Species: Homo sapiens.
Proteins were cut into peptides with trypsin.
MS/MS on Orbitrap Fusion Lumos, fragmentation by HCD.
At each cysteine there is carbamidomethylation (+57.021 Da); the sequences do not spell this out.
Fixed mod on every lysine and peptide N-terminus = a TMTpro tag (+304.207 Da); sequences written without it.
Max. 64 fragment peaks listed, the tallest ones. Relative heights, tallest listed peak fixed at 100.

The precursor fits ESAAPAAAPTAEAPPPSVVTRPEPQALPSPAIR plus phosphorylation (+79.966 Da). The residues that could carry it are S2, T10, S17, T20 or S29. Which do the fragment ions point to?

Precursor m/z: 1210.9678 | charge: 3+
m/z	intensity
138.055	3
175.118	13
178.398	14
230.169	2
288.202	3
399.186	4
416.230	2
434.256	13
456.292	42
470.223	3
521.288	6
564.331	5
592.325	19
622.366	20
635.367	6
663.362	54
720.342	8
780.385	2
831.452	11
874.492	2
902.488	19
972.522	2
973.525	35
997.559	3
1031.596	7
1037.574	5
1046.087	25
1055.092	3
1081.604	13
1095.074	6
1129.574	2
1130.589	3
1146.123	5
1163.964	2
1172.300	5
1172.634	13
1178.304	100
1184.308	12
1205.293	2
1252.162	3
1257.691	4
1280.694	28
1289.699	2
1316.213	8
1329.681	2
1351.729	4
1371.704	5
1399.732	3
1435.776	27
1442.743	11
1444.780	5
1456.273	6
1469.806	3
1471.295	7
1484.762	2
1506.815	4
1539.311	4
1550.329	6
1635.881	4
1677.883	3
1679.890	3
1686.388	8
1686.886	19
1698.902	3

The modification is located at S29, i.e. ESAAPAAAPTAEAPPPSVVTRPEPQALPS[Phospho]PAIR. S29, not T20, is consistent with y6 at 720.342, b26^2 at 1399.732 and b27^2 at 1456.273. ion(s): y6 at 720.342, b26^2 at 1399.732 and b27^2 at 1456.273 | fits: S29 | does not fit: S17. The assignment to S29 agrees with y6 at 720.342, y20^2 at 1095.074 and b13 at 1442.743, while the assignment to T10 does not.

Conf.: 99%
Fragment matches:
  175.118 y1
  288.202 y2
  456.292 y4
  720.342 y6
  1129.574 y10
  1095.074 y20^2
  1130.589 y21^2
  1329.681 y25^2
  1484.762 y29^2
  434.256 b1
  521.288 b2
  592.325 b3
  663.362 b4
  831.452 b6
  902.488 b7
  973.525 b8
  1371.704 b12
  1442.743 b13
  1399.732 b26^2
  1456.273 b27^2
  622.366 y6-H3PO4
  1031.596 y10-H3PO4
  1257.691 y12-H3PO4
  997.559 y19-H3PO4^2
  1046.087 y20-H3PO4^2
  1081.604 y21-H3PO4^2
  1146.123 y22-H3PO4^2
  1280.694 y25-H3PO4^2
  1316.213 y26-H3PO4^2
  1351.729 y27-H3PO4^2
  1435.776 y29-H3PO4^2
  1471.295 y30-H3PO4^2
  1506.815 y31-H3PO4^2
  1550.329 y32-H3PO4^2
  1539.311 b29-H3PO4^2
  1679.890 b32-H3PO4^2
  564.331 a3
  635.367 a4
  874.492 a7
  1178.304 parent-H3PO4^3
  1205.293 parent-NH3^3
  399.186 int. PTAE
  470.223 int. PTAEA